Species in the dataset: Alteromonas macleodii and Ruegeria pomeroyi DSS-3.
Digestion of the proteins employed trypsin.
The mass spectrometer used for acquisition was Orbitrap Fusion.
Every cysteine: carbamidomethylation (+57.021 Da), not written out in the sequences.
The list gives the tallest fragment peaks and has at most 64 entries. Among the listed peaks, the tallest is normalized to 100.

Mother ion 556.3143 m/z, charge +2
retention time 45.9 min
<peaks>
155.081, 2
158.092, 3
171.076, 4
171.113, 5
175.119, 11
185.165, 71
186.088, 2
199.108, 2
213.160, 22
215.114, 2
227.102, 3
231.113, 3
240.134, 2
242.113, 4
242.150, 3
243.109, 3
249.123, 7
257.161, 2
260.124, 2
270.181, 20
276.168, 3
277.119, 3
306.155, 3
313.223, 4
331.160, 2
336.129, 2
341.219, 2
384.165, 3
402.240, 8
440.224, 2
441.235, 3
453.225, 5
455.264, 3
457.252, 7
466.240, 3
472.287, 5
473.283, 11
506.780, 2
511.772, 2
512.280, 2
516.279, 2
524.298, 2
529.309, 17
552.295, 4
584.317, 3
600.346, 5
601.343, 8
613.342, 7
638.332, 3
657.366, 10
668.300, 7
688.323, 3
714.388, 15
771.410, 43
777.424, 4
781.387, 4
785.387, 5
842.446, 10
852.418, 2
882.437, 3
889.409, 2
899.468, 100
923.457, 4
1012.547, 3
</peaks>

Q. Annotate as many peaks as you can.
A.
y1 +R 175.12
y2 +T 276.17
y4 +PV 472.29
y5 +G 529.31
y6 +A 600.35
y7 +G 657.37
y8 +G 714.39
y9 +G 771.41
y10 +A 842.45
y11 +G 899.47
y12 +I 1012.55
y12^2 506.78
b2 +VI 213.16
b3 +G 270.18
b4 +A 341.22
b6 +GG 455.26
b7 +G 512.28
y1-NH3 158.09
y11-NH3 882.44
y11-H2O^2 441.24
a2 185.17
a4 313.22
internal GP 155.08
internal IG 171.11
internal GAG 186.09
internal IGA 242.15
internal GAGG 243.11

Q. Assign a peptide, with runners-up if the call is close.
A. VIGAGGGAGPVTR
Conf.: 99%

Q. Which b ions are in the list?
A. b2, b3, b4, b6 and b7.

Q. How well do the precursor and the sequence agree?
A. The theoretical m/z is 556.3146, which gives an error of -0.5 ppm.

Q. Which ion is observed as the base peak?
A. The ion at m/z 899.468 is y11, corresponding to the last 11 residues (GAGGGAGPVTR), charge 1+.